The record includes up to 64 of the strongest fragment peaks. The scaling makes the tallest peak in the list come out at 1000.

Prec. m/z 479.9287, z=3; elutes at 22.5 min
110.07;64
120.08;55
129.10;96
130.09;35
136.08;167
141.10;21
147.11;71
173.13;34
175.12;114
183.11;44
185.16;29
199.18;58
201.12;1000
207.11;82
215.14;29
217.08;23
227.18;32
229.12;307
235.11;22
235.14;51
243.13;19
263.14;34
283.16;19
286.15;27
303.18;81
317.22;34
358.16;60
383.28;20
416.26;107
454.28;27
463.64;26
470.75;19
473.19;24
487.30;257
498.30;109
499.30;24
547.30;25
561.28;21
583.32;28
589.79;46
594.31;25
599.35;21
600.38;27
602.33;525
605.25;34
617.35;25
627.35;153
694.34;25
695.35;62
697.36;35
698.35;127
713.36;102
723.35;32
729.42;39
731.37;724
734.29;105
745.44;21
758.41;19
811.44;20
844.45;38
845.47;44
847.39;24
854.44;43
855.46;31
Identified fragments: 627.35 is b5, 698.35 is y6, 498.30 is b4, 129.10 is y1-H2O, 147.11 is y1, 110.07 is imm H, 589.79 is b10^2, 130.09 is y1-NH3, 317.22 is y3, 855.46 is b7, 583.32 is y5, 454.28 is y4, 599.35 is a5, 561.28 is b9^2, 383.28 is b3, 811.44 is y7, 283.16 is y5-H2O^2
ID: RILDEIDEHGIK (prob. 90%)
PTMs: none
Monoisotopic mass: 1436.7623 Da
Mass error: +1.3 ppm
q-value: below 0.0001
Measured neutral mass: 1436.764 Da
Stretches of unproven order: R1-L3
Likely co-fragmented peptide: DLEDALQR (2+, m/z 480.24): 175.12 is y1, 229.12 is b2, 303.18 is y2, 358.16 is b3, 416.26 is y3, 473.19 is b4, 487.30 is y4, 602.33 is y5, 731.37 is y6, 844.45 is y7

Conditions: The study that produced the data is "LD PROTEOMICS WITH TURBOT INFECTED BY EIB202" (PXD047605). The analysed material came from Scophthalmus maximus. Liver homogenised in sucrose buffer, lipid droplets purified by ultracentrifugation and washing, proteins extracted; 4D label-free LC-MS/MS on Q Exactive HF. The proteins were cleaved with trypsin. Instrument: Q Exactive HF, HCD.